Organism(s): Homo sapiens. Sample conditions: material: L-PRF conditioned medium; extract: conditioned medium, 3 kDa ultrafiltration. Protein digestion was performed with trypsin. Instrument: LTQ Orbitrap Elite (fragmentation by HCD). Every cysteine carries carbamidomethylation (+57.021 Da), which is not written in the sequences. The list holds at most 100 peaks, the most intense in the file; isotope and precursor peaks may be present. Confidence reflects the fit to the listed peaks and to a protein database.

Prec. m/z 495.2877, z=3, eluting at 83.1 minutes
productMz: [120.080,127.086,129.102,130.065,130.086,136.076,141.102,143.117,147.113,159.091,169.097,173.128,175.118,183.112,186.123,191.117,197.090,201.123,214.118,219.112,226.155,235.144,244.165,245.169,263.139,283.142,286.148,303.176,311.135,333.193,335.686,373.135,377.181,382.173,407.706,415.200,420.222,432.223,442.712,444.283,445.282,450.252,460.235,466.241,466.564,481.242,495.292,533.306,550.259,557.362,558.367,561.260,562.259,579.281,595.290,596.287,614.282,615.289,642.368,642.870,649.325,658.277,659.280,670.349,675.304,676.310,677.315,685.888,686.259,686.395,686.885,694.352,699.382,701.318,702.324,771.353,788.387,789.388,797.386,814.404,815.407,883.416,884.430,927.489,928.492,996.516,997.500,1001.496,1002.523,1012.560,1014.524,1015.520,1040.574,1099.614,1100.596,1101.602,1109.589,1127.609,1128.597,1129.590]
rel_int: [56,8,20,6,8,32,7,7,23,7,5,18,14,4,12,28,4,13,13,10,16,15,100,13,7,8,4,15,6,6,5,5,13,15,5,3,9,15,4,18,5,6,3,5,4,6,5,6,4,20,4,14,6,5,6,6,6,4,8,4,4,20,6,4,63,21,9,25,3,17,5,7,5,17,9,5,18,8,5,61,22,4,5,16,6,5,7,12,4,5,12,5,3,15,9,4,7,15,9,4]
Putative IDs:
* LSLRDNDLISLPK, 99%
PTMs: none
Formula: C65H114N18O21
Backbone bonds with an ion: 9 of 12
From protein: Ras suppressor protein 1 (RSU1, Q15404)
Residues whose order the peaks leave open: L3-N6
Fragment matches:
147.113 → y1 +K
244.165 → y2 +P
444.283 → y4 +SL
557.362 → y5 +I
642.368 → y11++
685.888 → y12++ +S
201.123 → b2 +LS
699.382 → b6
814.404 → b7 +D
407.706 → b7++
927.489 → b8 +L
1040.574 → b9 +I
1127.609 → b10 +S
129.102 → y1-H2O
130.086 → y1-NH3
226.155 → y2-H2O
183.112 → b2-H2O
797.386 → b7-NH3
1109.589 → b10-H2O
173.128 → a2
1099.614 → a10
245.169 → y2 isotope
445.282 → y4 isotope
558.367 → y5 isotope
642.870 → y11++ isotope
686.395 → y12++ isotope
815.407 → b7 isotope
928.492 → b8 isotope